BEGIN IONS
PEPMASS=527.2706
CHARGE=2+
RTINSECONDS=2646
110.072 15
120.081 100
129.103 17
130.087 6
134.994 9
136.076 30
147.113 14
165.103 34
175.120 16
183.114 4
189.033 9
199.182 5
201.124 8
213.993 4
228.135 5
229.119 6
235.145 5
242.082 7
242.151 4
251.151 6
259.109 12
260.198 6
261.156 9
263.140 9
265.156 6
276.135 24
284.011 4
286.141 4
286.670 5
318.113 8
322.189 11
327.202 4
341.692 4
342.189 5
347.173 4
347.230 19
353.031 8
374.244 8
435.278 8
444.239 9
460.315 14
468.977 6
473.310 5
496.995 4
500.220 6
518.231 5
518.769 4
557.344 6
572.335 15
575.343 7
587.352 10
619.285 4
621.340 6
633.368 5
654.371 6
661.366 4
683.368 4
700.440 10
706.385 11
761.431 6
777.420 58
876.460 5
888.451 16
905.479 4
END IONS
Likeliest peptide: FQAMDISLK at M+1
Assignment confidence: high, 90%
Runners-up: none in contention
Modified residues: none
Formula: C47H77N11O14S
Intensity explained: 50%
Source protein: Cell division control protein 45 homolog (CDC45, O75419)
Position in protein: 329-337
Taxon: Homo sapiens
Matched peaks: 147.113 = y1 | 260.198 = y2 | 347.230 = y3 | 460.315 = y4 | 575.343 = y5 | 706.385 = y6 | 777.420 = y7 | 905.479 = y8 | 276.135 = b2 | 347.173 = b3 | 129.103 = y1-H2O | 130.087 = y1-NH3 | 888.451 = y8-NH3 | 444.239 = y8-H2O++ | 259.109 = b2-NH3 | 183.114 = internal IS-H2O | 201.124 = internal IS | 229.119 = internal DI | 318.113 = internal AMD | 120.081 = immonium F

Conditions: The sample derives from Homo sapiens. Cleaved with trypsin. The spectra were recorded with HCD fragmentation.